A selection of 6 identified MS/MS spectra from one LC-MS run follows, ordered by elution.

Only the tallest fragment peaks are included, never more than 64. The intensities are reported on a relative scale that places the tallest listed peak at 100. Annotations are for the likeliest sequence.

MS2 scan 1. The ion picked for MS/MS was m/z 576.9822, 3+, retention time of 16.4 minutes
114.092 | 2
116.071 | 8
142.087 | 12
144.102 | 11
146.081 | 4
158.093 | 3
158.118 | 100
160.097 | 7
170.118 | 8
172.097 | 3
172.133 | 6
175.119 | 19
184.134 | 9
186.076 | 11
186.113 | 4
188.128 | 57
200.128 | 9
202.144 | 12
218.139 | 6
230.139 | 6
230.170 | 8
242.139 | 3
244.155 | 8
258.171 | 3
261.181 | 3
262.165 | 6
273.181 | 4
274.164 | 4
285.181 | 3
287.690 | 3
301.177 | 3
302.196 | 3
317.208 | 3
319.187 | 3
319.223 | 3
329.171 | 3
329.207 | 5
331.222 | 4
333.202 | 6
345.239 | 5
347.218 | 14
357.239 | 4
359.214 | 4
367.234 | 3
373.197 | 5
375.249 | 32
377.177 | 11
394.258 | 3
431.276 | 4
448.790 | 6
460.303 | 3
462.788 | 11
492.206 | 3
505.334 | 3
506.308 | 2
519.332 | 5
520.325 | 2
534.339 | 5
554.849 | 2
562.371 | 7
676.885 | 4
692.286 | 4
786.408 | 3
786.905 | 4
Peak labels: y1 175.119, y3 377.177, y4 492.206, y6 692.286, b1 359.214, b3^2 394.258, b4^2 462.788, b5^2 519.332, b6^2 554.849, b8^2 676.885, y1-NH3 158.093, a1 331.222, tag ion 230.170
Match: (tmt)-EAK(tmt)HIAEDSDR (fairly high)
Elemental formula: C67[13C]8H123N19[15N]2O25; Cleavages seen: 8 of 10; Taxon: Mus musculus; Measured neutral mass: 1727.925 Da

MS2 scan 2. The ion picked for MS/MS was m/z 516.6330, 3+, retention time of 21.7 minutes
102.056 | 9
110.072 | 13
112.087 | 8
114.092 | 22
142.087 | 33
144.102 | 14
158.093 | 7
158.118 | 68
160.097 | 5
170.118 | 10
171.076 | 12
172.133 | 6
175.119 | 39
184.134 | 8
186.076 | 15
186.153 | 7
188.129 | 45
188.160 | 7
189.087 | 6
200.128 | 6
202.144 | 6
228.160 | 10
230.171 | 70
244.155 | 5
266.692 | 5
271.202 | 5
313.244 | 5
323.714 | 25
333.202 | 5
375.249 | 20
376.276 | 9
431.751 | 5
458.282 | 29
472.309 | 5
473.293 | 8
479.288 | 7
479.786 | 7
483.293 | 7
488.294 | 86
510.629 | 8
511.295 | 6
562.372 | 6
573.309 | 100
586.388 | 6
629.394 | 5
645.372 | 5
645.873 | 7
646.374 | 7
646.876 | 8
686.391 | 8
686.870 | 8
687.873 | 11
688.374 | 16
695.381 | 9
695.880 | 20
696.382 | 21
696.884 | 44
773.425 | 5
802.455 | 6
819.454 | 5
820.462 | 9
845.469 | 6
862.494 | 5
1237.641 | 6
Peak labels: y1 175.119, y5 862.494, y5^2 431.751, y6^2 488.294, b2 458.282, b3 573.309, b4 686.391, b5 773.425, y1-NH3 158.093, y5-NH3 845.469, y6-H2O^2 479.288, prec-H2O^3 510.629, imm E 102.056, imm R-NH3 112.087, tag ion 230.171, y6-H2O^2 isotope 479.786
Match: (tmt)-VEDLSK(tmt)DQR (fairly high)
Elemental formula: C60[13C]8H116N16[15N]2O22; Cleavages seen: 5 of 8; Taxon: Mus musculus; Measured neutral mass: 1546.877 Da

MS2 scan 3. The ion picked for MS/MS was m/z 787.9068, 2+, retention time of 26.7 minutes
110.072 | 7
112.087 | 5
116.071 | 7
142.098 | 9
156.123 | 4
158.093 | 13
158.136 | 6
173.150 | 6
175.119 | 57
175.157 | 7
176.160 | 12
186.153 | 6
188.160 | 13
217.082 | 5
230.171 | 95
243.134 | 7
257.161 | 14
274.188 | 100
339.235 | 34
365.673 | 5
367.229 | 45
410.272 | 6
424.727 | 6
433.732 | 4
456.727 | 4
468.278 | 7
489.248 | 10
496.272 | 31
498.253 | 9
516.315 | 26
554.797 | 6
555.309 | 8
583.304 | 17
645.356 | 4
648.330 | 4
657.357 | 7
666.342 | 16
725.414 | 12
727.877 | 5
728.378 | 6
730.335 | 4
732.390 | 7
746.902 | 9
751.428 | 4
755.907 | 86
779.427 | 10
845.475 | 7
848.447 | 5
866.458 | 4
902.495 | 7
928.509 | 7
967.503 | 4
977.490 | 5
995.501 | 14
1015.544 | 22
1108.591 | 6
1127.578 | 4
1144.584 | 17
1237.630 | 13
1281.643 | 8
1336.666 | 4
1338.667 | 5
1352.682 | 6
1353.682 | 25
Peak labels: y1 175.119, y2 274.188, y4 516.315, y5 645.356, y6 732.390, y7 845.475, b1 367.229, b2 496.272, b3 583.304, b4 730.335, y1-NH3 158.093, y2-NH3 257.161, y8-CH4SO 928.509, y9-CH4SO 1015.544, y10-CH4SO 1144.584, b4-CH4SO 666.342, b5-CH4SO 779.427, b6-CH4SO 866.458, b6-H2O^2 456.727, b7-CH4SO 995.501, b8-CH4SO 1108.591, b9-CH4SO 1237.630, a1 339.235, a2 468.278, a3 555.309, prec-CH4SO^2 755.907, ES internal 217.082, EL internal 243.134, imm H 110.072, imm R-NH3 112.087, tag ion 230.171
Match: (tmt)-HESM(ox)ISELEVR (high)
Elemental formula: C63[13C]4H112N17[15N]O23S; Cleavages seen: 9 of 10; Taxon: Mus musculus; Measured neutral mass: 1573.799 Da

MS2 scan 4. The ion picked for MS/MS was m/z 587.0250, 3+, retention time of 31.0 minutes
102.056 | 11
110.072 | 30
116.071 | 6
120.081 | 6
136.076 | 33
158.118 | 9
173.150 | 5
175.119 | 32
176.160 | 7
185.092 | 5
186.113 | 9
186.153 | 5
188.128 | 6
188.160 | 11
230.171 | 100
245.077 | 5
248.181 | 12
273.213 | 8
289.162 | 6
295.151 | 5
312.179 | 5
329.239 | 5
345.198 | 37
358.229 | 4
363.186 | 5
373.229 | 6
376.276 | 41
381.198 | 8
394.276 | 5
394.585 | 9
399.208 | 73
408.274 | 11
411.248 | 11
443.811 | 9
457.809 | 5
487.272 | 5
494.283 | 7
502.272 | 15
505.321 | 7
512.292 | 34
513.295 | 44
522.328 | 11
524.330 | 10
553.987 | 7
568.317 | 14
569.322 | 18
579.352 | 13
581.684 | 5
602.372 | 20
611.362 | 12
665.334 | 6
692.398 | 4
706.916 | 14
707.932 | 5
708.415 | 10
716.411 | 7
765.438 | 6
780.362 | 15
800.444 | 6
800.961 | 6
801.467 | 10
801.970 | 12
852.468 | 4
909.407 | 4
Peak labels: y1 376.276, y2 505.321, y3 602.372, y4 716.411, y8^2 707.932, b1 345.198, b3^2 408.274, b4^2 457.809, b5^2 522.328, b6^2 579.352, b8^2 692.398, imm E 102.056, tag ion 230.171
Match: (tmt)-DLK(tmt)VENPEK(tmt) (high)
Elemental formula: C70[13C]12H138N15[15N]3O23; Cleavages seen: 7 of 8; Measured neutral mass: 1758.053 Da

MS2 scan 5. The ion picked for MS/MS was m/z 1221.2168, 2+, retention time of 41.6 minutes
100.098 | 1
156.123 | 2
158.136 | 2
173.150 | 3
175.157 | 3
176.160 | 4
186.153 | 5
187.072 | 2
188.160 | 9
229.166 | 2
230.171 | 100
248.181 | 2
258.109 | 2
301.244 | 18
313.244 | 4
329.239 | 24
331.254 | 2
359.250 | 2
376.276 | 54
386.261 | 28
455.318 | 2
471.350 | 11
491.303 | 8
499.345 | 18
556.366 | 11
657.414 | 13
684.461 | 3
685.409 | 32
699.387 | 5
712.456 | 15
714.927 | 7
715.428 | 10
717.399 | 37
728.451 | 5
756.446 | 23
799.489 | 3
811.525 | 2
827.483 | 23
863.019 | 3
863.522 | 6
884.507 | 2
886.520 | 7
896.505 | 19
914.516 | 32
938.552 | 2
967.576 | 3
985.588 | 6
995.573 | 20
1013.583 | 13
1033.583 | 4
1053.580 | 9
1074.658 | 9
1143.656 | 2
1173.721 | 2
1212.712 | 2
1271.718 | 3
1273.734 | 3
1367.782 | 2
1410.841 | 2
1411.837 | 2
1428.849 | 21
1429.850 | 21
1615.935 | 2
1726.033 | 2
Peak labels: y1 376.276, y2 491.303, y4 717.399, y5 1074.658, y6 1173.721, y9 1428.849, y9^2 714.927, b1 329.239, b2 386.261, b3 499.345, b4 556.366, b5 685.409, b6 756.446, b7 827.483, b8 914.516, b9 1013.583, b13 1367.782, b14^2 863.019, b17^2 1033.583, y1-NH3 359.250, y4-H2O 699.387, y9-H2O 1410.841, b8-H2O 896.505, b9-H2O 995.573, a1 301.244, a3 471.350, a5 657.414, a6 728.451, a7 799.489, a8 886.520, a9 985.588, prec-NH3^2 1212.712, GE internal 187.072, GEA internal 258.109, K(tmt)P internal 455.318, PGTVK(tmt) internal 712.456, tag ion 230.171, y9^2 isotope 715.428, b14^2 isotope 863.522, y9-H2O isotope 1411.837, y9 isotope 1429.850
Match: (tmt)-VGLGEAASVPGTVK(tmt)PEDK(tmt) (high)
Elemental formula: C100[13C]12H188N23[15N]3O33; Cleavages seen: 14 of 17; Taxon: Mus musculus; Measured neutral mass: 2440.419 Da

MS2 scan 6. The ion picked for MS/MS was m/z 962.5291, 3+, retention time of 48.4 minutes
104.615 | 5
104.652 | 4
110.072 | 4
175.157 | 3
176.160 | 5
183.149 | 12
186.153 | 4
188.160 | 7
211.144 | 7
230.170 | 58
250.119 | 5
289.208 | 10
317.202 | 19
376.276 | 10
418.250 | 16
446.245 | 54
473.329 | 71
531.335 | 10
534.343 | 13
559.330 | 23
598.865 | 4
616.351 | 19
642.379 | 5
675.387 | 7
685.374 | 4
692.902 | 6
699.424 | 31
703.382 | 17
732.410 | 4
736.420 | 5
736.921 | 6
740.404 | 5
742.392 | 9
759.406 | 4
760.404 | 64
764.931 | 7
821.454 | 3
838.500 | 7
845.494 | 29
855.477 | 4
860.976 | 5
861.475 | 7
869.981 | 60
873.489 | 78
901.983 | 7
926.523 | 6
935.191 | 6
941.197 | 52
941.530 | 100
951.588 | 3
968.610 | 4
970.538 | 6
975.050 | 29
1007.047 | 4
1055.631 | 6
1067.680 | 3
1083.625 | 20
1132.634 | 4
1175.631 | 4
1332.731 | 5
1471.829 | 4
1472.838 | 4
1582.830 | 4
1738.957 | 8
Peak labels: y1 376.276, y2 473.329, y4 699.424, y6 968.610, y7 1067.680, y7^2 534.343, y8^2 598.865, y9^2 642.379, y10^2 692.902, y11 1471.829, y11^2 736.420, y14^2 901.983, y16^2 1007.047, b1 317.202, b2 446.245, b3 559.330, b4 616.351, b5 703.382, b6 760.404, b7 873.489, b8 970.538, b9 1083.625, y5-NH3 838.500, y6-NH3 951.588, y14-CH4SO 1738.957, y14-CH4SO^2 869.981, y16-CH4SO^2 975.050, b5-H2O 685.374, b6-H2O 742.392, b7-H2O 855.477, a1 289.208, a2 418.250, a3 531.335, a5 675.387, a6 732.410, a7 845.494, a9 1055.631, prec-CH4SO^3 941.197, LP-CO internal 183.149, LP internal 211.144, tag ion 230.170, y11^2 isotope 736.921, prec-CH4SO^3 isotope 941.530, y11 isotope 1472.838
Match: (tmt)-SELGSGLPLPSM(ox)STSEVLRPEPK(tmt) (high)
Elemental formula: C120[13C]8H215N29[15N]2O41S; Cleavages seen: 18 of 22; Taxon: Mus musculus; Measured neutral mass: 2884.565 Da

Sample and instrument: Sampled organism(s): Mus musculus. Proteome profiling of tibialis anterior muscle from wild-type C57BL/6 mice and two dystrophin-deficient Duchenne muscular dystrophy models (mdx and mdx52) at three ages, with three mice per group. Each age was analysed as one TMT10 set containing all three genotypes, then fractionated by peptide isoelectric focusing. Conditions of this sample: strain: C57BL/6 background; material: tibialis anterior muscle; health: mixed: healthy and Duchenne muscular dystrophy models; time: 16 weeks of age; multiplexed genotypes: wild type, mdx, mdx52 (3 mice each); fraction: IEF fraction 63. Proteolysis: trypsin. Spectra were recorded on Q Exactive using HCD fragmentation.